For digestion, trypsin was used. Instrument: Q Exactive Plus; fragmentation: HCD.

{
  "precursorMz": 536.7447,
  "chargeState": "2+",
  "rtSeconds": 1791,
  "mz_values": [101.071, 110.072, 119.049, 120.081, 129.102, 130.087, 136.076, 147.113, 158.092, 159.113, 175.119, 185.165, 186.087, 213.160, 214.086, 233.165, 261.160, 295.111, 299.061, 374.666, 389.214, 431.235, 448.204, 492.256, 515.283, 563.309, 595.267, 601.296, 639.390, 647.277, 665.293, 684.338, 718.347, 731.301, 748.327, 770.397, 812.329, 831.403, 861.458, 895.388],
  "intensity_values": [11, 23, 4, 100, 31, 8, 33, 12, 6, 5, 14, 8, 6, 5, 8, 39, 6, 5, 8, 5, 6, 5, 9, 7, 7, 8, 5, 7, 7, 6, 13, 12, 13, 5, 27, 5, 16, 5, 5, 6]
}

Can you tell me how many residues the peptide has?
8 residues long.

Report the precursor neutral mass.
Mass (neutral) 1071.475 Da, computed as (m/z − 1.00728) × 2.

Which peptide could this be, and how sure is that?
LFM[Oxidation]EM[Oxidation]NQK
Match probability: 99%

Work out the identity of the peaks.
101.07 is imm Q | 120.08 is imm F | 129.10 is y(1)-18 | 130.09 is y(1)-17 | 147.11 is y(1) | 233.17 is a(2) | 261.16 is b(2) | 295.11 is int FM[Oxidation] | 389.21 is y(3) | 601.30 is y(5)-64 | 647.28 is y(5)-18 | 665.29 is y(5) | 748.33 is y(6)-64 | 812.33 is y(6)

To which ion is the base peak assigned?
Assignment for m/z 120.081: imm F, i.e. the immonium ion of phenylalanine.

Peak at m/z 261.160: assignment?
Identity of m/z 261.160: b(2) - the first 2 residues (LF), charge 1+.

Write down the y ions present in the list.
y1, y3, y5 and y6.

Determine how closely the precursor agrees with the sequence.
Error +1.8 ppm vs. calculated m/z 536.7437.